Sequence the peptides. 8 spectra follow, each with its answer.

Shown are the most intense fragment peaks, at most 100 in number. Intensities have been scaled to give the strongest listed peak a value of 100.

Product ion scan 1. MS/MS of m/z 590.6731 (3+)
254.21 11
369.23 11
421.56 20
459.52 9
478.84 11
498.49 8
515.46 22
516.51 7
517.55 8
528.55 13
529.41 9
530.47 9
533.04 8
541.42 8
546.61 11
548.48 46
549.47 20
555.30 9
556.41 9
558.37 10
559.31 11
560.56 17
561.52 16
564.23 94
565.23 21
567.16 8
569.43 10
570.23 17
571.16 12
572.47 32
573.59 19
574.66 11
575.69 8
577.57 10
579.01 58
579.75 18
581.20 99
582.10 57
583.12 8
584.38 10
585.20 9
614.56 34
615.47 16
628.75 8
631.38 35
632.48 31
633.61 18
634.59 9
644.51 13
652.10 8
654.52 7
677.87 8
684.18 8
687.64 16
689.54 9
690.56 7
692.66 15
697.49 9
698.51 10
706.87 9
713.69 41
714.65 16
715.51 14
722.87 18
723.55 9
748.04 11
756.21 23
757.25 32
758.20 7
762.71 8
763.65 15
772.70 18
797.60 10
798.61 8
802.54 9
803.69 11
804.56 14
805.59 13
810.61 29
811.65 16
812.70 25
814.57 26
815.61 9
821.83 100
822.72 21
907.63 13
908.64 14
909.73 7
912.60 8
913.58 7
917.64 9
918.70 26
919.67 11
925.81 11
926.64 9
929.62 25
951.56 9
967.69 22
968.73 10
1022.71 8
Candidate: KEEQEAVDKVVVGVIK
Match confidence: firm, 99%
PTMs: none; Formula: C78H136N20O26; Monoisotopic mass: 1768.9935 Da; Matched intensity: 34%; Cleavages seen: 10 of 15
Matched peaks:
- 421.56: y8++
- 515.46: y5+ or b4+
- 528.55: y10++
- 564.23: y11++
- 579.01: b10++
- 614.56: y6+
- 615.47: y6+ iso1
- 628.75: y12++ or b11++
- 644.51: b5+
- 692.66: y13++
- 697.49: b6-H2O+ or b13-H2O++
- 698.51: b6-NH3+
- 713.69: y7+
- 714.65: y7+ iso1
- 756.21: b14++
- 757.25: y14++
- 812.70: b15++ or y15-H2O++
- 814.57: b7+
- 815.61: b7+ iso1
- 821.83: y15++
- 929.62: b8+

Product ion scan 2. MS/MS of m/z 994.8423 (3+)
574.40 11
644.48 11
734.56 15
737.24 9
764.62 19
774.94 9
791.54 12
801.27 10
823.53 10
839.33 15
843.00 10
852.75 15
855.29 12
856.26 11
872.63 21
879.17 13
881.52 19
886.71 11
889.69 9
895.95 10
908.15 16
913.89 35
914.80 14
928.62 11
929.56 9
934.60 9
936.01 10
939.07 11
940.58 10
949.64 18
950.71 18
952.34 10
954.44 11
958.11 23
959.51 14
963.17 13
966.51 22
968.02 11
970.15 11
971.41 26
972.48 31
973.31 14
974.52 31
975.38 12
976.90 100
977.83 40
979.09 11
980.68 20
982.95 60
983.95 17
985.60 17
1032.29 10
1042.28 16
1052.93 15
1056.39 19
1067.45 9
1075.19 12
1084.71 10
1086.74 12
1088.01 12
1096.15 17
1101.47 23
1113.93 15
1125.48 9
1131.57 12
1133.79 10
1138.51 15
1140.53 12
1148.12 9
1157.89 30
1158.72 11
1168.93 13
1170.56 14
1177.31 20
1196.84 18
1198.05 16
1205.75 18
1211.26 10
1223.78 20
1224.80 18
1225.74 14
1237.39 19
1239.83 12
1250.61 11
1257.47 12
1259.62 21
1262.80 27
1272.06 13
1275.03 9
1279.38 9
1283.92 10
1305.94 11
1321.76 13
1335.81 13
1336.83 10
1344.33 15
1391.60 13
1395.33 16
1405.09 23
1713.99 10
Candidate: EVDQAVHTAELIEYNLADVDLAIDAVR
Match confidence: good, 90%
PTMs: none; Formula: C130H208N34O46; Monoisotopic mass: 2981.4982 Da; Matched intensity: 13%; Cleavages seen: 9 of 26
Matched peaks:
- 644.48: y6+
- 839.33: y15++
- 872.63: y8+
- 913.89: b16++
- 952.34: y17++
- 1056.39: b19++
- 1086.74: y10+
- 1113.93: b20++
- 1157.89: y11+
- 1158.72: y11+ iso1
- 1205.75: b22++
- 1405.09: b26++

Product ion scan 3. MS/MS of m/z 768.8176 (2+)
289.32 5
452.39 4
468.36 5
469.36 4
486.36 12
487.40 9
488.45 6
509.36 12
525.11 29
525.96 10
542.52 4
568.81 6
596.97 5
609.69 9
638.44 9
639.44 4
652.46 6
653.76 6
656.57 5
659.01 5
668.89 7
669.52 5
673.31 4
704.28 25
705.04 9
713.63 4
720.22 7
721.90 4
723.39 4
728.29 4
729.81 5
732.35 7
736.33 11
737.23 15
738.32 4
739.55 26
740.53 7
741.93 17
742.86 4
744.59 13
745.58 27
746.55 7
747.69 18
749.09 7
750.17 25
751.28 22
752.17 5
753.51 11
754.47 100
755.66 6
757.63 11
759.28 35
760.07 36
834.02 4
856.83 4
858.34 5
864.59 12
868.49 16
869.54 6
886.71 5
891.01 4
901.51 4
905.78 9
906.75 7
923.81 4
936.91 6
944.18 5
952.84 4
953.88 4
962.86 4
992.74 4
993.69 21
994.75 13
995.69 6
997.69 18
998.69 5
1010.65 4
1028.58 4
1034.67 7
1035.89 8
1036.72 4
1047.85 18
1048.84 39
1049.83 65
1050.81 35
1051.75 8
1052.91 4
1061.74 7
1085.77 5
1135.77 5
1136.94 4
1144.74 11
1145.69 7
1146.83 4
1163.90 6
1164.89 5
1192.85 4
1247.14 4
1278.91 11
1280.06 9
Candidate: YGGDFEETEGYGGR
Match confidence: good, 90%
PTMs: none; Formula: C66H89N17O26; Monoisotopic mass: 1535.6165 Da; Matched intensity: 16%; Cleavages seen: 8 of 13; Source protein: Uncharacterized protein (SELMODRAFT_446260, D8SPX1)
Matched peaks:
- 289.32: y3+
- 452.39: y4+
- 509.36: y5+
- 638.44: y6+
- 639.44: y6+ iso1
- 669.52: b6+
- 739.55: y7+
- 740.53: y7+ iso1
- 760.07: parent-H2O++
- 868.49: y8+
- 869.54: y8+ iso1
- 997.69: y9+
- 998.69: y9+ iso1
- 1010.65: b9-H2O+
- 1028.58: b9+
- 1144.74: y10+
- 1145.69: y10+ iso1

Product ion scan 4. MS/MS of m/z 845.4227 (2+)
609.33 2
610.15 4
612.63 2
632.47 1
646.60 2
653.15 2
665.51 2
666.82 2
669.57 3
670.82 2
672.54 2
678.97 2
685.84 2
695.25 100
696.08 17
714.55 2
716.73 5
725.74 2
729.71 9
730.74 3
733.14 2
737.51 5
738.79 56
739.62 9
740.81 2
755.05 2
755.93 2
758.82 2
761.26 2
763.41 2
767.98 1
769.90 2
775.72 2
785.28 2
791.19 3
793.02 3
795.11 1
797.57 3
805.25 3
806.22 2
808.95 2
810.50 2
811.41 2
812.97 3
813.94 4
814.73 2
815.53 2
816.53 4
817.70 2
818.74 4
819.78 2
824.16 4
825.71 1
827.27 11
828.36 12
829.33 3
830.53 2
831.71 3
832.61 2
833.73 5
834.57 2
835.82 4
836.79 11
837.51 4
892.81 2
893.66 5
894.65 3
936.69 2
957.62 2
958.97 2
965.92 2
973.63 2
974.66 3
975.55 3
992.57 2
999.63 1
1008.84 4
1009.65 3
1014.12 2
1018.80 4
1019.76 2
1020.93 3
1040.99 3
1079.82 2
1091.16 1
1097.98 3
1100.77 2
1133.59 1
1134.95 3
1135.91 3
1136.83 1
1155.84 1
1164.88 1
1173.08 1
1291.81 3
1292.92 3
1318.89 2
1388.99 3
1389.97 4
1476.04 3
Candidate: TLSPPDADGVSNFELK
Match confidence: good, 95%
PTMs: none; Formula: C74H116N18O27; Monoisotopic mass: 1688.8257 Da; Matched intensity: 44%; Cleavages seen: 5 of 15
Matched peaks:
- 695.25: y13++
- 729.71: y14-H2O++
- 737.51: y6+
- 738.79: y14++
- 797.57: b8+
- 836.79: parent-H2O++
- 893.66: y8+
- 894.65: y8+ iso1
- 1291.81: y12+
- 1292.92: y12+ iso1

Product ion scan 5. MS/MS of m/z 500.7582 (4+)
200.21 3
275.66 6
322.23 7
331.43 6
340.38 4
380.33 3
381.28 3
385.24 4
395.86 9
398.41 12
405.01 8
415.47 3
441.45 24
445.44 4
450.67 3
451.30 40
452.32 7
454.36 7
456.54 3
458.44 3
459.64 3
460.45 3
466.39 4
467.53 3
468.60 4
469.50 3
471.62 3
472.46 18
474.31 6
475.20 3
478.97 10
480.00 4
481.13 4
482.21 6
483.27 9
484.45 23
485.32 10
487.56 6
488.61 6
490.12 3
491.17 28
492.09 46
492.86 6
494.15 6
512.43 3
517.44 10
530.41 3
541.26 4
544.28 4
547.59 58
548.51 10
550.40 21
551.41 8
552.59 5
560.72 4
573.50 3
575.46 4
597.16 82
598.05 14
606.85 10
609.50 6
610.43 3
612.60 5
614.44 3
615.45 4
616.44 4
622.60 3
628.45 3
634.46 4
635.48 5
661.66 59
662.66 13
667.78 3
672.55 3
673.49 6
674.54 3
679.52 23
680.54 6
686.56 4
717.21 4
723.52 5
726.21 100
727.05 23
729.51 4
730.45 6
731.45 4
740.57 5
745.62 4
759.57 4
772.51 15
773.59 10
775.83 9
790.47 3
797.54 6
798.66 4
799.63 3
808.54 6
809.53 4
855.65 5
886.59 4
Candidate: KLETRPAEPAVEEVEM(+15.99)R
Match confidence: firm, 99%
PTMs: oxidation on M16; Formula: C84H142N24O30S; Monoisotopic mass: 1999.0044 Da; Matched intensity: 50%; Cleavages seen: 8 of 16; Source protein: Uncharacterized protein (SELMODRAFT_425597, D8STM0)
Matched peaks:
- 322.23: y2+
- 405.01: y6++
- 441.45: b12+++
- 451.30: y3+
- 452.32: y3+ iso1
- 472.46: b4+
- 484.45: b13+++
- 547.59: b10++
- 550.40: y4+
- 551.41: y4+ iso1
- 597.16: b11++
- 628.45: b5+
- 661.66: b12++
- 679.52: y5+
- 680.54: y5+ iso1
- 726.21: b13++
- 775.83: b14++
- 808.54: y6+
- 809.53: y6+ iso1

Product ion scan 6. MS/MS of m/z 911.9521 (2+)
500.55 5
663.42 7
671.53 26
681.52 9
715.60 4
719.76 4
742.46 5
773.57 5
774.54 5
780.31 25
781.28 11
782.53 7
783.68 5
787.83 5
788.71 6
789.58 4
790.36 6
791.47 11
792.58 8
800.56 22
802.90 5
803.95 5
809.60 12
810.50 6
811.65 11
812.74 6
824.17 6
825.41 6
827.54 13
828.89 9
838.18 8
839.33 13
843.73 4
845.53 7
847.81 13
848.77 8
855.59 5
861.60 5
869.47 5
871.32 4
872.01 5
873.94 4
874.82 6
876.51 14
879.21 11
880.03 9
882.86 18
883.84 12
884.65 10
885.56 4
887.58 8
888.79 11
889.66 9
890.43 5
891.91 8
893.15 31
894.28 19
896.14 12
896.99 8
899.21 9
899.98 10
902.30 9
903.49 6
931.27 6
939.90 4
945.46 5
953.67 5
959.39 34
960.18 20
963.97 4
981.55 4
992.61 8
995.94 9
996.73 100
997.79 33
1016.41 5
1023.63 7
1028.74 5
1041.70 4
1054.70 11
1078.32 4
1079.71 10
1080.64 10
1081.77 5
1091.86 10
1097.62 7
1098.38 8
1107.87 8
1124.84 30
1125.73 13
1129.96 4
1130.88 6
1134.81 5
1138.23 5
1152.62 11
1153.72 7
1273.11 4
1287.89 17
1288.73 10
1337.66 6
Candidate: SLSTFYQPVEPQEAAR
Match confidence: good, 90%
PTMs: none; Formula: C81H123N21O27; Monoisotopic mass: 1821.8897 Da; Matched intensity: 31%; Cleavages seen: 5 of 15
Matched peaks:
- 671.53: y6+
- 681.52: b6-H2O+
- 800.56: y7+
- 809.60: b7-H2O+
- 827.54: b7+
- 996.73: y9+
- 997.79: y9+ iso1
- 1023.63: b9+
- 1124.84: y10+
- 1125.73: y10+ iso1
- 1134.81: b10-H2O+
- 1152.62: b10+
- 1153.72: b10+ iso1
- 1287.89: y11+
- 1288.73: y11+ iso1

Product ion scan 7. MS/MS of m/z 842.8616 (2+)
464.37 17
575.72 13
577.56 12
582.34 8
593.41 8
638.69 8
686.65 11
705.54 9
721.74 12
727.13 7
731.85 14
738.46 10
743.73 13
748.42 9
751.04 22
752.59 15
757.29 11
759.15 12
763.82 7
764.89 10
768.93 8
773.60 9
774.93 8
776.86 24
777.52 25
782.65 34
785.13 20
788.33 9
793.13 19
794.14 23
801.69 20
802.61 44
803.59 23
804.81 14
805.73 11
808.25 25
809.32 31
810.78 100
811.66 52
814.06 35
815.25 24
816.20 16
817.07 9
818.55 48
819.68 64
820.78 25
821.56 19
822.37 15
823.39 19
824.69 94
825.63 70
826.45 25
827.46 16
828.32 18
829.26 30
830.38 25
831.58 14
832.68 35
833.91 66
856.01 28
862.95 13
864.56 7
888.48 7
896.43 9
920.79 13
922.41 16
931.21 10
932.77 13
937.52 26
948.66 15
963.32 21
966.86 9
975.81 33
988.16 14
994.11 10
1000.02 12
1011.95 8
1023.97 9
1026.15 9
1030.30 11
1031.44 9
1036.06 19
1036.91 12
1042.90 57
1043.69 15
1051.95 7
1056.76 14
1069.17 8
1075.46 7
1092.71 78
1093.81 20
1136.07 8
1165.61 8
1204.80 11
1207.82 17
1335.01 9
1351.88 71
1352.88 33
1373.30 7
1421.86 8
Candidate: WM(+15.99)GSDGSENQLSETK
Match confidence: firm, 99%
PTMs: oxidation on M2; Formula: C68H105N19O29S; Monoisotopic mass: 1683.7046 Da; Matched intensity: 21%; Cleavages seen: 8 of 14
Matched peaks:
- 464.37: y4+
- 577.56: y5+
- 593.41: b5+
- 705.54: y6+
- 819.68: y7+
- 820.78: y7+ iso1
- 833.91: parent-H2O++
- 948.66: y8+
- 1092.71: y10+
- 1093.81: y10+ iso1
- 1207.82: y11+
- 1351.88: y13+
- 1352.88: y13+ iso1

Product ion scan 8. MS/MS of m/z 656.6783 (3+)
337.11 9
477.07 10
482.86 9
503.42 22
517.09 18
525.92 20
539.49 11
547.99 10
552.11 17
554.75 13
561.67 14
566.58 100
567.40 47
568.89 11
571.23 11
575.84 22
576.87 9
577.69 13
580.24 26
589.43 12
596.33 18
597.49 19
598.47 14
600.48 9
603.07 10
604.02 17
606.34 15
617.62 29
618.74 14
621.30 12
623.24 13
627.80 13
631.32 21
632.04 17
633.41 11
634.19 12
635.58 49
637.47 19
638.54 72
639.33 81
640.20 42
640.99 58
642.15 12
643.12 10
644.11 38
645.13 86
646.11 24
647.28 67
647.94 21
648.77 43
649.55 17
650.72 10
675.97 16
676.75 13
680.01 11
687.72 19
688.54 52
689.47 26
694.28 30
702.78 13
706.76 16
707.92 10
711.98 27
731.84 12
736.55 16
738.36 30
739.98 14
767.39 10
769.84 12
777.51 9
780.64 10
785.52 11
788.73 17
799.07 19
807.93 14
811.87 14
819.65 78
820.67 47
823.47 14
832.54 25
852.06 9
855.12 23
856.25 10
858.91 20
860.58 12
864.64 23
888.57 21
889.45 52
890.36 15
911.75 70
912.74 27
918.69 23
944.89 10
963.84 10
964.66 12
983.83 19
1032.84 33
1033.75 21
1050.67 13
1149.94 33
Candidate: YPLNFTQVSVMADEILK
Match confidence: good, 90%
PTMs: none; Formula: C90H142N20O27S; Monoisotopic mass: 1967.0074 Da; Matched intensity: 26%; Cleavages seen: 8 of 16
Matched peaks:
- 503.42: y9++
- 566.58: b10-H2O++
- 635.58: b5+
- 640.99: b11++
- 688.54: y6+
- 689.47: y6+ iso1
- 736.55: b6+
- 819.65: y7+
- 820.67: y7+ iso1
- 864.64: b7+
- 911.75: b16++
- 918.69: y8+
- 963.84: b8+
- 1050.67: b9+
- 1149.94: b10+

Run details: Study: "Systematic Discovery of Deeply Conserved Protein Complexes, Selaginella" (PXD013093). The sample is from Selaginella moellendorffii. Cleavage enzyme: trypsin. The instrument was Orbitrap Fusion Lumos. The fragment scans are low resolution (about ±0.5 m/z).